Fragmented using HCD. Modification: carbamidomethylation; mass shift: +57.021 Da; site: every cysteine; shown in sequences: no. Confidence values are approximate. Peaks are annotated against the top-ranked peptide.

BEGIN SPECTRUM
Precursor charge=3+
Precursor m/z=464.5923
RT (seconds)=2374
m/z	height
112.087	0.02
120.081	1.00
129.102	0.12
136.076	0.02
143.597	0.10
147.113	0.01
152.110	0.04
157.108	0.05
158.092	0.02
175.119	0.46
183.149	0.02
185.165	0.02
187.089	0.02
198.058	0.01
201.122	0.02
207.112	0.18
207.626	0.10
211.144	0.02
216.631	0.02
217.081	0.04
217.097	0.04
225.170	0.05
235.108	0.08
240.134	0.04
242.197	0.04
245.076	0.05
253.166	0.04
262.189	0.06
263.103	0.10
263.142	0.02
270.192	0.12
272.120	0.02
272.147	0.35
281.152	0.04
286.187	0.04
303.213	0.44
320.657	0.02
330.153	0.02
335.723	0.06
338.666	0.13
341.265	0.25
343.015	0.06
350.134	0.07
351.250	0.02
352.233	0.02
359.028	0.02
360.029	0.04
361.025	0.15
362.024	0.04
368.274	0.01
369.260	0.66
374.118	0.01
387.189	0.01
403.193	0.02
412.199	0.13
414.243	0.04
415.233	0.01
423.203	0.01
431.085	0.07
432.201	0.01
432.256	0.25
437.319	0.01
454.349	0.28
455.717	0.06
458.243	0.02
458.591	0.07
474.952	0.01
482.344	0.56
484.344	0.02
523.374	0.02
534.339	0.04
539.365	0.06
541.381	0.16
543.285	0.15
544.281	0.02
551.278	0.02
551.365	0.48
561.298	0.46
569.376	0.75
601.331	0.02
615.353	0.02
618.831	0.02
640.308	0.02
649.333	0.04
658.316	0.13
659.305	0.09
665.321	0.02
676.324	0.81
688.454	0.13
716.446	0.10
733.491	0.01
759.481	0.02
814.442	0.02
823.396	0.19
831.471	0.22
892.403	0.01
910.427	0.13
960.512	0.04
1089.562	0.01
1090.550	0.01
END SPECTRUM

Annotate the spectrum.
112.087 imm R-NH3
120.081 imm F
143.597 y(2)-NH3 2+
152.110 y(2) 2+
157.108 y(1)-H2O
158.092 y(1)-NH3
175.119 y(1)
201.122 int(LS)
207.112 int(SF-CO)
207.626 y(3)-H2O 2+
216.631 y(3) 2+
217.081 int(DE-CO)
217.097 int(SF-H2O)
235.108 int(SF)
242.197 a(2)
245.076 int(DE)
253.166 b(2)-NH3
263.103 int(FD)
270.192 b(2)
272.147 y(4)-H2O 2+
281.152 y(4) 2+
286.187 y(2)-NH3
303.213 y(2)
330.153 y(5)-NH3 2+
338.666 y(5) 2+
341.265 a(3)
350.134 int(SFD)
351.250 b(3)-H2O
352.233 b(3)-NH3
369.260 b(3)
374.118 int(DEE)
387.189 int(EEK)
403.193 y(6)-H2O 2+
412.199 y(6) 2+
414.243 y(3)-H2O
415.233 y(3)-NH3
432.256 y(3)
454.349 a(4)
455.717 y(7) 2+
458.591 p-H2O 3+
482.344 b(4)
541.381 a(5)
543.285 y(4)-H2O
551.365 b(5)-H2O
561.298 y(4)
569.376 b(5)
658.316 y(5)-H2O
676.324 y(5)
688.454 a(6)
716.446 b(6)
814.442 b(7)-NH3
823.396 y(6)
831.471 b(7)
910.427 y(7)
960.512 b(8)
1089.562 b(9)

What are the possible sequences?
RLVLSFDEEKR (0.99)

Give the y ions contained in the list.
y1, y2, y3, y4, y5, y6 and y7.

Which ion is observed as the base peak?
The ion imm F gives the peak at m/z 120.081; it corresponds to the immonium ion of phenylalanine.